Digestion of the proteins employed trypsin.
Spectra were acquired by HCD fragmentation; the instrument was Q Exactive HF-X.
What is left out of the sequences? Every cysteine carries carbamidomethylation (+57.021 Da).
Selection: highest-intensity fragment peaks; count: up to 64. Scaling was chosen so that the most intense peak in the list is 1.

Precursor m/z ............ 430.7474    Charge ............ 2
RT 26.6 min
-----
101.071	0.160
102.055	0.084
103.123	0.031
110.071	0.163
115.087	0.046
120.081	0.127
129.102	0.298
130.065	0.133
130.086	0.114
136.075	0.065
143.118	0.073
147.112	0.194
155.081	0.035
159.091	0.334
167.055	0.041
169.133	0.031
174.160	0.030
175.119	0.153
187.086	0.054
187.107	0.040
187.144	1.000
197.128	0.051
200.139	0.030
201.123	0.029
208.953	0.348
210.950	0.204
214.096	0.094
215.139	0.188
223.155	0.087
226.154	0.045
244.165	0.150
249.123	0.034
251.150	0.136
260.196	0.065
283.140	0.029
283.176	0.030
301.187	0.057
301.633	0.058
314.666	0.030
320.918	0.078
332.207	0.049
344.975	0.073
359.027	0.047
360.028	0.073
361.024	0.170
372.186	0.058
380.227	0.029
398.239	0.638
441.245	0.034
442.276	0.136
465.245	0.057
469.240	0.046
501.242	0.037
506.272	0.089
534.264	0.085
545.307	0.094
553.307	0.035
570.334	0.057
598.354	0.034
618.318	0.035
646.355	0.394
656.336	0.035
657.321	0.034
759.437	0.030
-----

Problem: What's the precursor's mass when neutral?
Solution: Subtract 1.00728 from the m/z and multiply the result by 2: 859.480 Da.

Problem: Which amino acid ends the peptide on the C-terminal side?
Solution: Lysine (K)

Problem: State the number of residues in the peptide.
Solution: It contains 8 residues.

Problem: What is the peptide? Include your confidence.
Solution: TLTFPGPK
Confidence in the match: firm

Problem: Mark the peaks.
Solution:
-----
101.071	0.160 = ?
102.055	0.084 = ?
103.123	0.031 = ?
110.071	0.163 = ?
115.087	0.046 = ?
120.081	0.127 = imm F
129.102	0.298 = y1-H2O
130.065	0.133 = ?
130.086	0.114 = y1-NH3
136.075	0.065 = ?
143.118	0.073 = ?
147.112	0.194 = y1
155.081	0.035 = int PG
159.091	0.334 = ?
167.055	0.041 = ?
169.133	0.031 = ?
174.160	0.030 = ?
175.119	0.153 = ?
187.086	0.054 = ?
187.107	0.040 = ?
187.144	1.000 = a2
197.128	0.051 = b2-H2O
200.139	0.030 = ?
201.123	0.029 = ?
208.953	0.348 = ?
210.950	0.204 = ?
214.096	0.094 = ?
215.139	0.188 = b2
223.155	0.087 = ?
226.154	0.045 = y2-H2O
244.165	0.150 = y2
249.123	0.034 = int TF
251.150	0.136 = ?
260.196	0.065 = ?
283.140	0.029 = ?
283.176	0.030 = y3-H2O
301.187	0.057 = y3
301.633	0.058 = ?
314.666	0.030 = ?
320.918	0.078 = ?
332.207	0.049 = ?
344.975	0.073 = ?
359.027	0.047 = ?
360.028	0.073 = ?
361.024	0.170 = ?
372.186	0.058 = ?
380.227	0.029 = y4-H2O
398.239	0.638 = y4
441.245	0.034 = ?
442.276	0.136 = ?
465.245	0.057 = ?
469.240	0.046 = ?
501.242	0.037 = ?
506.272	0.089 = ?
534.264	0.085 = ?
545.307	0.094 = y5
553.307	0.035 = ?
570.334	0.057 = ?
598.354	0.034 = ?
618.318	0.035 = ?
646.355	0.394 = y6
656.336	0.035 = ?
657.321	0.034 = ?
759.437	0.030 = y7
-----